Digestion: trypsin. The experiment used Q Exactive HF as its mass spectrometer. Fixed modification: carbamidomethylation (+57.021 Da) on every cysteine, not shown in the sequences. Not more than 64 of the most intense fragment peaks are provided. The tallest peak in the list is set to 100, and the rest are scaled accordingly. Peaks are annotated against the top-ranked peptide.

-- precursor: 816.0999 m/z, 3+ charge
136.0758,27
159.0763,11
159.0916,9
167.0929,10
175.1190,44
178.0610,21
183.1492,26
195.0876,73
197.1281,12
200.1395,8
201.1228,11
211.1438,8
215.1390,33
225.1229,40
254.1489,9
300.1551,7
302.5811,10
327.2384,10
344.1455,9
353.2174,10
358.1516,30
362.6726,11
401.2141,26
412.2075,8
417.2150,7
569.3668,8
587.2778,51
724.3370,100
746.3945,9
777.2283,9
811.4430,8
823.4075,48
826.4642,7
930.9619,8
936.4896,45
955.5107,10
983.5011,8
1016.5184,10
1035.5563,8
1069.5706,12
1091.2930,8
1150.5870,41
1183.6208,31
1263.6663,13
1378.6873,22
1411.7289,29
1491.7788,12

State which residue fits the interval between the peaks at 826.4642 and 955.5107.
The two peaks differ by 129.0465; this matches glutamate (E), residue mass 129.0426.

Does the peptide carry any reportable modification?
The answer is no.

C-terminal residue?
R = arginine.

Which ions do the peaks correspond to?
mz,ion
175.1190,y1 +R
401.2141,y3 +PE
587.2778,y5 +GE
724.3370,y6 +H
362.6726,y6 2+
823.4075,y7 +V
412.2075,y7 2+
936.4896,y8 +L
1035.5563,y9 +V
1150.5870,y10 +D
1263.6663,y11 +I
1378.6873,y12 +D
1491.7788,y13 +L
746.3945,y13 2+
327.2384,b3 +KVV
569.3668,b5 +EL
826.4642,b7 +QE
955.5107,b8 +E
1183.6208,b10 +LD
1411.7289,b12 +ID
930.9619,y16-NH3 2+
211.1438,b2-NH3
167.0929,int(HG-CO)
195.0876,int(HG)
344.1455,int(DID)

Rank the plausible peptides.
1. KVVELQEELDIDVLVHGEPER [near certain]